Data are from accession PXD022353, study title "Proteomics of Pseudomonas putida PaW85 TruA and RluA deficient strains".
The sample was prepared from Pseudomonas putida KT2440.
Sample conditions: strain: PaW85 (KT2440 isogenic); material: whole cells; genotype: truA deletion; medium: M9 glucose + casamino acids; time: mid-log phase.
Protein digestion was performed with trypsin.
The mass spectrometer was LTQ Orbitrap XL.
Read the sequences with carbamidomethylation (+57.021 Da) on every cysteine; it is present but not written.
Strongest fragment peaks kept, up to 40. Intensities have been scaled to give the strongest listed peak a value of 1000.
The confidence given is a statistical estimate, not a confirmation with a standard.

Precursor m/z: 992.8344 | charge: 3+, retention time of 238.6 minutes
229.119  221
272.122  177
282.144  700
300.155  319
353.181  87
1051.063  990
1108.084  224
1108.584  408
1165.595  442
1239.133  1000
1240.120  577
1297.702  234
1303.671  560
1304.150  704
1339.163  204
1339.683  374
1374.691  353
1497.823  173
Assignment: EVAAEFDNPVMLYSIGKDSAVMLHLAR
Reliability: high, 90%
PTMs: none | Elemental formula: C132H210N34O40S2 | Calculated mass: 2975.4885 Da | Precursor mass error: -2.4 ppm | Cleavages seen: 9 of 26 | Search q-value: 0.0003 | Organism: Pseudomonas putida | Precursor neutral mass: 2975.481 Da | Order not shown by the fragments: E1-V2, P9-Y13, S14-I15, G16-R27
Marked peaks:
1239.133 y22++
1051.063 y19++
282.144 b3-H2O
1303.671 y23++
1165.595 y21++
1108.584 y20++ iso1
1374.691 y25++
300.155 b3
1297.702 y12
1108.084 y20++
229.119 b2
1339.163 y24++
272.122 internal-AAE
1497.823 y14
353.181 b4-H2O